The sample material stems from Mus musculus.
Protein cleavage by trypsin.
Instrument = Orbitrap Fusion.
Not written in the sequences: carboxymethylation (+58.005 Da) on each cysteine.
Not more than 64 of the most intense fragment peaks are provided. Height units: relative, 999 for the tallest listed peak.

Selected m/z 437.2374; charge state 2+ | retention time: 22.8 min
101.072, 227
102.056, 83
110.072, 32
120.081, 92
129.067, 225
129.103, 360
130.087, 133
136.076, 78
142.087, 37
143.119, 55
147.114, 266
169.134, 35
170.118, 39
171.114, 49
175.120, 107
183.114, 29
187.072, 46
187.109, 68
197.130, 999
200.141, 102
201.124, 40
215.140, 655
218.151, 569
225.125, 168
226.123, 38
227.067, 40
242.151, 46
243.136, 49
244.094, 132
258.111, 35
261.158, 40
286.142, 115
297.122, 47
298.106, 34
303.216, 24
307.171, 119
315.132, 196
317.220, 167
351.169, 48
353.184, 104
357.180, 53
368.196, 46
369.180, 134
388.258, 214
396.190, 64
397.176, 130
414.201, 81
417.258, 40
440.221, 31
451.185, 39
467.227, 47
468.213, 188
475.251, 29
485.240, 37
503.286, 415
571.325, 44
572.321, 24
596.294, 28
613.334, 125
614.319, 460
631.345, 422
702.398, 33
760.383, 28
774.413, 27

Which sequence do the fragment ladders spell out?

The precursor's neutral mass is 872.460 Da, given m/z 437.2374 and charge 2+.

The y ions, taken from the C-terminus, build up from water plus a proton (19.018):
y1 147.114: +128.096 = K
y2 218.151: +71.037 = A
y3 317.220: +99.069 = V
y4 388.258: +71.038 = A
y5 503.286: +115.028 = D
y6 631.345: +128.059 = Q
MH+ exceeds the last y ion by 242.12, corresponding to a gap that could be E + L/I, or K + N

Result: (242.12 Da)QDAVAK, incomplete where a mass is shown.

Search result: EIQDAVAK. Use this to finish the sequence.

242.12 = EI (calculated 242.127)
Its calculated mass is 872.460 Da, and the precursor gives 872.460.

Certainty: 99%
Fragment matches:
Q immonium 101.07
a1 102.06
y1-H2O 129.10
y1-NH3 130.09
int AV-CO 143.12
y1 147.11
int AV 171.11
int DA 187.07
y2-H2O 200.14
y2-NH3 201.12
a2 215.14
y2 218.15
b2-H2O 225.13
int IQ 242.15
b2 243.14
int QD 244.09
int DAV 286.14
y6-H2O++ 307.17
int QDA 315.13
y3 317.22
b3-H2O 353.18
int IQD 357.18
y4 388.26
int QDAV 414.20
b4-H2O 468.21
y5 503.29
y6-H2O 613.33
y6-NH3 614.32
y6 631.35